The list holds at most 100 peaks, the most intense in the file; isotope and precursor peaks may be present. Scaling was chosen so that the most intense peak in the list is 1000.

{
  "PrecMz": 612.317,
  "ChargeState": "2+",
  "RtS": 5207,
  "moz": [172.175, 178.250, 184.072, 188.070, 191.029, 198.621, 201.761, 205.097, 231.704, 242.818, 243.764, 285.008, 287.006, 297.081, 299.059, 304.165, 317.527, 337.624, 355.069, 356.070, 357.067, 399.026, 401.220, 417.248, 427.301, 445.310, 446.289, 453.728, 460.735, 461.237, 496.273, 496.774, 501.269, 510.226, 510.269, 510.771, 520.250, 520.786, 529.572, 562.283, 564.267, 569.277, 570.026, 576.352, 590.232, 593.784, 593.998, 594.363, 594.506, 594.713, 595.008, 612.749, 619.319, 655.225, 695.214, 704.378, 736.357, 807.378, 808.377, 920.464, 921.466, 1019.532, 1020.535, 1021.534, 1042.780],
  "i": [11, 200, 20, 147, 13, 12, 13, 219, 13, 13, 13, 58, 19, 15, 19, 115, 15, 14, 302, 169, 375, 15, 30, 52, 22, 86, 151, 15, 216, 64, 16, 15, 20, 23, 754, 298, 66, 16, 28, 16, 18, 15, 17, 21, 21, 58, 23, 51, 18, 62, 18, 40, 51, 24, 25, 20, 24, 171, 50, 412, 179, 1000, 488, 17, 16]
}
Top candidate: RSFEVGMLVW
Conf.: 99%
Formula: C57H86N14O14S
Calculated monoisotopic mass: 1222.6169 Da
Intensity explained: 65%
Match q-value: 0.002
Protein: PWWP domain-containing DNA repair factor 3A (PWWP3A, Q2TAK8)
Residues: 407-416
Protein's organism: Homo sapiens
Residues the ladder does not order: R1-E4, G6-M7
Fragment ions:
mz,ion
205.097,y1
304.165,y2
401.220,VGML internal
417.248,y3
460.735,b8++
461.237,b8++ 13C
501.269,b9-H2O++
510.269,b9++
510.771,b9++ 13C
520.250,b4
619.319,b5
704.378,y6
807.378,b7
808.377,b7 13C
920.464,b8
921.466,b8 13C
1019.532,b9
1020.535,b9 13C
1021.534,b9 13C2

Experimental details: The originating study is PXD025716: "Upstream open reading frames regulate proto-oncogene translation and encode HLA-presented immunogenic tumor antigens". Source organism: Homo sapiens. The sample: material: CD34-enriched hematopoietic progenitor cells from mobilized blood; clinical group: benign (no hematological malignancy); extract: HLA class I peptides (W6/32 immunoaffinity); method: nano-LC-MS/MS, Orbitrap Fusion Lumos, CID, positive. No digest: the peptides were measured without adding a protease. Fragmentation technique: CID.